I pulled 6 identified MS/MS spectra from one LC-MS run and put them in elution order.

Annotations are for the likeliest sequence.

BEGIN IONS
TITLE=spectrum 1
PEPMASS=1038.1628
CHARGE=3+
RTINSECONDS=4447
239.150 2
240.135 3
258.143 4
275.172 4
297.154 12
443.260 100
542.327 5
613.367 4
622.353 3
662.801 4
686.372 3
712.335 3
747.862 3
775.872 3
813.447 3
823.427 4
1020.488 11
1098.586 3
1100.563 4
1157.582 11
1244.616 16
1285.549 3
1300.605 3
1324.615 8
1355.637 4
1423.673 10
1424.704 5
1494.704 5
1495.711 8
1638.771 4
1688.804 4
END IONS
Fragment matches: 275.172 -> y_2, 443.260 -> y_4, 542.327 -> y_5, 613.367 -> y_6, 813.447 -> y_8, 1100.563 -> y_11, 1157.582 -> y_12, 1244.616 -> y_13, 1688.804 -> y_18, 686.372 -> b_6, 823.427 -> b_7, 1324.615 -> b_11, 662.801 -> b_11 2+, 1423.673 -> b_12, 712.335 -> b_12 2+, 1494.704 -> b_13, 747.862 -> b_13 2+, 1638.771 -> b_15, 258.143 -> y_2-NH3, 1355.637 -> y_14-NH3, 297.154 -> int PAQ, 1495.711 -> b_13 iso1
Plausible peptides:
1) DKTVEIHEENEVASGTQSGGTEAEAVPAQK picked at isotope +1 (prob. 90%)
Mods: none | Share of listed intensity explained: 86% | Order not fixed by the main ion series: D1-I6, E8-E11, S14-G15, T16-Q17, G20-E22, A23-E24, P27-A28, Q29-K30

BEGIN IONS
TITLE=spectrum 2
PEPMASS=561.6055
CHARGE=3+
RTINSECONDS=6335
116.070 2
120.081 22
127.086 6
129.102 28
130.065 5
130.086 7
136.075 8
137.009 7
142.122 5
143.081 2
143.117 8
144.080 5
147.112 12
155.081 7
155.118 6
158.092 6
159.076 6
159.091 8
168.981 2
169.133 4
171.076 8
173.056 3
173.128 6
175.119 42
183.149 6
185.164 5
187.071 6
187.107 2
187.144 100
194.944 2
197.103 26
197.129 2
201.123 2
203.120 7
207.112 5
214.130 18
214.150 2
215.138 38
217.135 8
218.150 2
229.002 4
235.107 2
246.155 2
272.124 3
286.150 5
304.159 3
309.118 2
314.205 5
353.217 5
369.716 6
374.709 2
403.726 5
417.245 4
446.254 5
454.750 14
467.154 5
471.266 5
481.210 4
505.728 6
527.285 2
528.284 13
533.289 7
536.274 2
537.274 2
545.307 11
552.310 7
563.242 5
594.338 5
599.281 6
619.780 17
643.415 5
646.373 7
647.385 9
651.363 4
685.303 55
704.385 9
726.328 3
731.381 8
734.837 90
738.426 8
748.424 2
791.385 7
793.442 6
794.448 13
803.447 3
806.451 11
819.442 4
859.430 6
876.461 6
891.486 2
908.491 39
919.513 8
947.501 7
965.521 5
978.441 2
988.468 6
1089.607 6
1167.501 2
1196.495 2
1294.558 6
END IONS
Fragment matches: 175.119 -> y_1, 304.159 -> y_2, 417.245 -> y_3, 545.307 -> y_4, 731.381 -> y_6, 859.430 -> y_7, 505.728 -> y_8 2+, 563.242 -> y_9 2+, 619.780 -> y_10 2+, 685.303 -> y_11 2+, 734.837 -> y_12 2+, 791.385 -> y_13 2+, 215.138 -> b_2, 314.205 -> b_3, 158.092 -> y_1-NH3, 286.150 -> y_2-H2O, 527.285 -> y_4-H2O, 528.284 -> y_4-NH3, 726.328 -> y_12-NH3 2+, 197.129 -> b_2-H2O, 187.144 -> a_2, 159.076 -> int GE-CO, 187.071 -> int GE
Plausible peptides:
1) TLVMLDEQGEQLER + a sodium ion in place of a proton (+21.982 Da) (site open) (prob. 90%)

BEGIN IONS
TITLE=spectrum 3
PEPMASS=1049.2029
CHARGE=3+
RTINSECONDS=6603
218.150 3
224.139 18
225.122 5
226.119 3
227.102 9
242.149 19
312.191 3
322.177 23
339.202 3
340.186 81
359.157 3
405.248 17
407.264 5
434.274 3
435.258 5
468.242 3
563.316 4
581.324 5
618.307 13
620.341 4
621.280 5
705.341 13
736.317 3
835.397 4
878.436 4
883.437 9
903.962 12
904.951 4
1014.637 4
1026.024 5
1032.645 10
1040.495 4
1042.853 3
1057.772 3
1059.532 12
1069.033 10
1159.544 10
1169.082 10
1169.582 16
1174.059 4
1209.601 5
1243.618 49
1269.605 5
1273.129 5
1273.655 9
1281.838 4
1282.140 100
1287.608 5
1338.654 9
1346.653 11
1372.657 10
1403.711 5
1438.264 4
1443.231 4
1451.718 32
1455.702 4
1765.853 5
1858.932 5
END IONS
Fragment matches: 218.150 -> y_2, 618.307 -> y_6, 705.341 -> y_7, 1287.608 -> y_12, 1455.702 -> y_14, 1765.853 -> y_17, 883.437 -> y_17 2+, 1069.033 -> y_21 2+, 1169.082 -> y_23 2+, 1282.140 -> y_25 2+, 1346.653 -> y_26 2+, 1451.718 -> y_28 2+, 242.149 -> b_2, 339.202 -> b_3, 581.324 -> b_5, 1269.605 -> y_12-H2O, 1273.129 -> y_25-H2O 2+, 224.139 -> b_2-H2O, 225.122 -> b_2-NH3, 322.177 -> b_3-NH3, 434.274 -> b_4-H2O, 435.258 -> b_4-NH3, 563.316 -> b_5-H2O, 1042.853 -> p-NH3 3+, 227.102 -> int EP, 340.186 -> int PLE, 359.157 -> int SPSS, 1169.582 -> y_23 2+ iso1
Plausible peptides:
1) QLPLEPESLSGQVGPRPAPVQEESPSSEAK picked at isotope +2 (prob. 90%)
Mods: none | Share of listed intensity explained: 65% | Order not fixed by the main ion series: Q1-L2, P6-E7, S8-L9, S10-V13, G14-R16, P17-A18, P19-E23, P25-E28, A29-K30

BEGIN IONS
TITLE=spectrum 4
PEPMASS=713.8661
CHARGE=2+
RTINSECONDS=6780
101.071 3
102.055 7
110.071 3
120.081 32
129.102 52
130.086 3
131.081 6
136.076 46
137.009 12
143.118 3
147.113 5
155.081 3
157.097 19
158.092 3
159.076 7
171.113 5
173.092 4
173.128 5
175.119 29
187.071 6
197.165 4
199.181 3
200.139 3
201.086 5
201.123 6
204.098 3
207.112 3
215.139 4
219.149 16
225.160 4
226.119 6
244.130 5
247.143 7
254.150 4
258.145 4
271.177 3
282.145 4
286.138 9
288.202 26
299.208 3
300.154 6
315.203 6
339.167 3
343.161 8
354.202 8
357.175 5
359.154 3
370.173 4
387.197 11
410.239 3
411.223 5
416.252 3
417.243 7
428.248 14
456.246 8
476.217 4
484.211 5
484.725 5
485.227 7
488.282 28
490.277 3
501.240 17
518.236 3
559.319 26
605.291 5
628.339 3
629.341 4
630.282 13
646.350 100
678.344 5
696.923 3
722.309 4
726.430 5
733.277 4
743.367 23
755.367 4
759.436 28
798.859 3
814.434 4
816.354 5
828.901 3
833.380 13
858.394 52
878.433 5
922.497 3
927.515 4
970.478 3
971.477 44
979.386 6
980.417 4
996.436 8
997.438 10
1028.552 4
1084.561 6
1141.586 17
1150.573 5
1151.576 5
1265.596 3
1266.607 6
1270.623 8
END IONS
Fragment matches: 175.119 -> y_1, 387.197 -> y_3, 501.240 -> y_4, 630.282 -> y_5, 743.367 -> y_6, 858.394 -> y_7, 971.477 -> y_8, 1084.561 -> y_9, 1141.586 -> y_10, 1270.623 -> y_11, 157.097 -> b_2, 286.138 -> b_3, 343.161 -> b_4, 456.246 -> b_5, 158.092 -> y_1-NH3, 370.173 -> y_3-NH3, 484.211 -> y_4-NH3, 129.102 -> a_2, 258.145 -> a_3, 428.248 -> a_5, 282.145 -> int EGL-H2O, 300.154 -> int EGL, 339.167 -> int IEN-H2O, 357.175 -> int IEN, 102.055 -> imm E
Plausible peptides:
1) GVEGLIDIENPN[Deamidated]R (prob. 95%)
Mods: deamidation on N12 | Share of listed intensity explained: 37% | Order not fixed by the main ion series: G1-V2, P11-N12

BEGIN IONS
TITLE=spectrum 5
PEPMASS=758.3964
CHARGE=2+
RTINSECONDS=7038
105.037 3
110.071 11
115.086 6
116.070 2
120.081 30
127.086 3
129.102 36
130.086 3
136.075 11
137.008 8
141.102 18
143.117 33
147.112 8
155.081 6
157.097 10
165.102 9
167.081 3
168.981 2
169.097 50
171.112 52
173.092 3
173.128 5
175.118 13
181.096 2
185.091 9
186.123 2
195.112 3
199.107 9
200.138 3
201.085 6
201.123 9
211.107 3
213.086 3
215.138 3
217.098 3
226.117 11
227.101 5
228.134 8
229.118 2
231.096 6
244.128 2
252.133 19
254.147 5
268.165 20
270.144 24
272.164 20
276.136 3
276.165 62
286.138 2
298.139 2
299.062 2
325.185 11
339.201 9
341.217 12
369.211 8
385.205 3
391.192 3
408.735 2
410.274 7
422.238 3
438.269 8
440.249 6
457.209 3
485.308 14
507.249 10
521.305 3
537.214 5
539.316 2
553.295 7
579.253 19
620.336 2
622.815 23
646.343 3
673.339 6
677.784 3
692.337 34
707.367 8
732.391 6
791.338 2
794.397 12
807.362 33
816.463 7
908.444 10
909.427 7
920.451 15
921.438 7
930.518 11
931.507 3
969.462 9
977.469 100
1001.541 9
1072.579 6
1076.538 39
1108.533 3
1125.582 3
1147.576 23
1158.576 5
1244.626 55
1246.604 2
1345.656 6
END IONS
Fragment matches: 175.118 -> y_1, 276.165 -> y_2, 391.192 -> y_3, 579.253 -> y_5, 692.337 -> y_6, 807.362 -> y_7, 920.451 -> y_8, 977.469 -> y_9, 1076.538 -> y_10, 1147.576 -> y_11, 1244.626 -> y_12, 622.815 -> y_12 2+, 673.339 -> y_13 2+, 171.112 -> b_2, 369.211 -> b_4, 440.249 -> b_5, 539.316 -> b_6, 254.147 -> b_3-H2O, 422.238 -> b_5-H2O, 521.305 -> b_6-H2O, 143.117 -> a_2, 341.217 -> a_4, 129.102 -> int VG-CO, 141.102 -> int PA-CO, 157.097 -> int VG, 169.097 -> int PA, 173.128 -> int VT-CO, 181.096 -> int TP-H2O, 199.107 -> int TP, 201.123 -> int VT, 228.134 -> int AVG, 229.118 -> int LD, 252.133 -> int TPA-H2O, 268.165 -> int PAV, 270.144 -> int TPA, 286.138 -> int GLD, 325.185 -> int PAVG, 385.205 -> int VGLD, 438.269 -> int PAVGL, 553.295 -> int PAVGLD
Plausible peptides:
1) AVTPAVGLDLGMDTR (prob. 99%)
Mods: none | Share of listed intensity explained: 68% | Order not fixed by the main ion series: A1-V2, G11-M12

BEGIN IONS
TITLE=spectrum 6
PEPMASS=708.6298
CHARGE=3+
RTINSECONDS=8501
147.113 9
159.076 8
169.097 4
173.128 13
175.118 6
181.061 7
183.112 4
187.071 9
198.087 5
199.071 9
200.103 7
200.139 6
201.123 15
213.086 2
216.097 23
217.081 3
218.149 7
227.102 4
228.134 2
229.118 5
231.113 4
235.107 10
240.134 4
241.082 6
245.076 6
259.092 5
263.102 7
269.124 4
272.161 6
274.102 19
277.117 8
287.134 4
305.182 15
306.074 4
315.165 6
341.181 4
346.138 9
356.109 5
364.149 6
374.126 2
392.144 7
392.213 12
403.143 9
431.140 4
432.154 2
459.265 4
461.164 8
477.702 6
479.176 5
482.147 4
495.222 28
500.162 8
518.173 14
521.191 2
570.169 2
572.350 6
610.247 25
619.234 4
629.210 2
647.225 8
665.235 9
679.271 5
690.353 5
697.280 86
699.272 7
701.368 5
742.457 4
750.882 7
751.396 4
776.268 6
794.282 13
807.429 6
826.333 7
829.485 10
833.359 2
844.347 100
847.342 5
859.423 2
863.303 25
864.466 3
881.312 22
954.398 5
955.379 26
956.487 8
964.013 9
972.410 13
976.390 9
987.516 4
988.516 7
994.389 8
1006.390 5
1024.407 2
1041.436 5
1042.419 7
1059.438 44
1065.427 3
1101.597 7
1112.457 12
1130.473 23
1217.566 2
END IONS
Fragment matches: 147.113 -> y_1, 218.149 -> y_2, 305.182 -> y_3, 392.213 -> y_4, 495.222 -> y_5, 610.247 -> y_6, 697.280 -> y_7, 844.347 -> y_8, 972.410 -> y_9, 1059.438 -> y_10, 1130.473 -> y_11, 274.102 -> b_3, 403.143 -> b_4, 518.173 -> b_5, 665.235 -> b_6, 794.282 -> b_7, 881.312 -> b_8, 994.389 -> b_9, 1065.427 -> b_10, 200.139 -> y_2-H2O, 201.123 -> y_2-NH3, 679.271 -> y_7-H2O, 826.333 -> y_8-H2O, 954.398 -> y_9-H2O, 955.379 -> y_9-NH3, 477.702 -> y_9-H2O 2+, 1041.436 -> y_10-H2O, 1042.419 -> y_10-NH3, 1112.457 -> y_11-H2O, 500.162 -> b_5-H2O, 647.225 -> b_6-H2O, 776.268 -> b_7-H2O, 863.303 -> b_8-H2O, 976.390 -> b_9-H2O, 159.076 -> int AS, 187.071 -> int GE, 198.087 -> int SQ-H2O, 199.071 -> int ES-H2O, 216.097 -> int SQ, 217.081 -> int ES, 235.107 -> int FS, 241.082 -> int EE-H2O, 245.076 -> int ED, 259.092 -> int EE, 263.102 -> int DF, 269.124 -> int ASQ-H2O, 272.161 -> int SLA, 277.117 -> int FE, 287.134 -> int ASQ, 306.074 -> int SDC, 346.138 -> int FES-H2O, 364.149 -> int FES, 392.144 -> int EDF, 431.140 -> int GEED, 479.176 -> int DFES
Plausible peptides:
1) SGEEDFESLASQFSDCSSAK (prob. 99%)
Mods: none | Share of listed intensity explained: 77% | Order not fixed by the main ion series: S1-E3

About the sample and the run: Species listed for the study: Macaca mulatta and Rattus norvegicus. Sample details: material: dorsolateral prefrontal cortex; time: 19.5 years of age; age group: aged, low tau phosphorylation; extract: heat-stable fraction, total lysate (unenriched). The proteins were cleaved with trypsin. Data were collected on Q Exactive.